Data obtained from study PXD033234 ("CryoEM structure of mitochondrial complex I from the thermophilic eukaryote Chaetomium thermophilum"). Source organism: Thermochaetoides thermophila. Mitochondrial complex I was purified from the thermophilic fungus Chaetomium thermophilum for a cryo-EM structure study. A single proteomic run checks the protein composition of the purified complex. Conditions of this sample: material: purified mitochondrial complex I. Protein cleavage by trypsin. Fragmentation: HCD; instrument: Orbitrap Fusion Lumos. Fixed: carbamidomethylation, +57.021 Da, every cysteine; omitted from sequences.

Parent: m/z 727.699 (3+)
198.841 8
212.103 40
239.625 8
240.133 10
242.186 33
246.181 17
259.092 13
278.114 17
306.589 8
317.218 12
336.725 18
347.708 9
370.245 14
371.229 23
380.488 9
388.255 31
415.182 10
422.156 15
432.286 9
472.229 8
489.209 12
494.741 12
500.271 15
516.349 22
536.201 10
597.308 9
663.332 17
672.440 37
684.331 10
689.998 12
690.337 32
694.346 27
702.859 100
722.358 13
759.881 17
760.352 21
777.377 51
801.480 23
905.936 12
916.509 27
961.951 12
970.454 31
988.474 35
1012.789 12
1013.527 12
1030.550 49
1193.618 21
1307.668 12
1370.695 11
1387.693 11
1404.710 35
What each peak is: 246.181 = y2 +VK, 317.218 = y3 +A, 388.255 = y4 +A, 516.349 = y5 +K, 672.440 = y7 +GV, 336.725 = y7(2+), 801.480 = y8 +E, 916.509 = y9 +D, 1030.550 = y10 +N, 1193.618 = y11 +Y, 597.308 = y11(2+), 1307.668 = y12 +N, 1404.710 = y13 +P, 702.859 = y13(2+), 759.881 = y14(2+) +N, 905.936 = y16(2+) +EY, 970.454 = y17(2+) +E, 242.186 = b2 +LK, 371.229 = b3 +E, 500.271 = b4 +E, 663.332 = b5 +Y, 777.377 = b6 +N, 988.474 = b8 +PN, 494.741 = b8(2+), 370.245 = y4-H2O, 1013.527 = y10-NH3, 1387.693 = y13-NH3, 694.346 = y13-NH3(2+), 760.352 = b6-NH3, 212.103 = internal NP, 259.092 = internal EE, 278.114 = internal YN, 422.156 = internal EEY, 489.209 = internal YNPN, 536.201 = internal EEYN
Putative peptide: LKEEYNPNYNDEGVKAAVK (confidence 0.99)
Elemental formula: C96H149N25O33
Theoretical neutral mass: 2180.0750 Da
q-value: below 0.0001
From protein: Glucosidase 2 subunit beta (CTHT_0046400, G0S9M2)
Protein positions: 278-296
Protein's organism: Chaetomium thermophilum
Order not fixed by the main ion series: L1-K2, G13-V14, V18-K19